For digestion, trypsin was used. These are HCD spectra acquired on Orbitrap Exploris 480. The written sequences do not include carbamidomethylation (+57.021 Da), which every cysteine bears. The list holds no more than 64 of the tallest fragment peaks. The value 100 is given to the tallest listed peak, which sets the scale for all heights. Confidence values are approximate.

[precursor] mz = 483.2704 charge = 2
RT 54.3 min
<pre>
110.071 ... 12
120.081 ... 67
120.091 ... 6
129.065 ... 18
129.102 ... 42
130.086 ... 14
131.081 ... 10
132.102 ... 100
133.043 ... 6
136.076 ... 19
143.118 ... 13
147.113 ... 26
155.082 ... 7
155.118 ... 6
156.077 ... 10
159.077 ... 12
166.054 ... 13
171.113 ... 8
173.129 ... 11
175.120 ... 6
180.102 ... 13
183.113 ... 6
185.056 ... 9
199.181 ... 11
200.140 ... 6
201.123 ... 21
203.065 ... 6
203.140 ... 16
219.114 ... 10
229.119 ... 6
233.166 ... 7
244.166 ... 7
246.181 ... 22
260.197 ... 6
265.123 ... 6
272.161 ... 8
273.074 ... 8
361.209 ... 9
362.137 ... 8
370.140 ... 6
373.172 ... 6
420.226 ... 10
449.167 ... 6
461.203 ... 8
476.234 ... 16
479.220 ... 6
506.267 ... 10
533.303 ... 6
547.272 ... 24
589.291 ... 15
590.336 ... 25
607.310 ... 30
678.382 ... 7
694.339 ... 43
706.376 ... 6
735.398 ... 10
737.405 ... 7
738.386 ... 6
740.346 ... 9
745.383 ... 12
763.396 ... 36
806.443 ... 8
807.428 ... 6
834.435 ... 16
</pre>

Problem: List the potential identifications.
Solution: KVYDTVGAL
Certainty: 99%

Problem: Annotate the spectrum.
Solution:
132.10: y1
203.14: y2
506.27: b4
607.31: b5
706.38: b6
763.40: b7
834.44: b8
589.29: b5-H2O
745.38: b7-H2O
678.38: a6
735.40: a7
806.44: a8
373.17: int. DTVG
136.08: immonium Y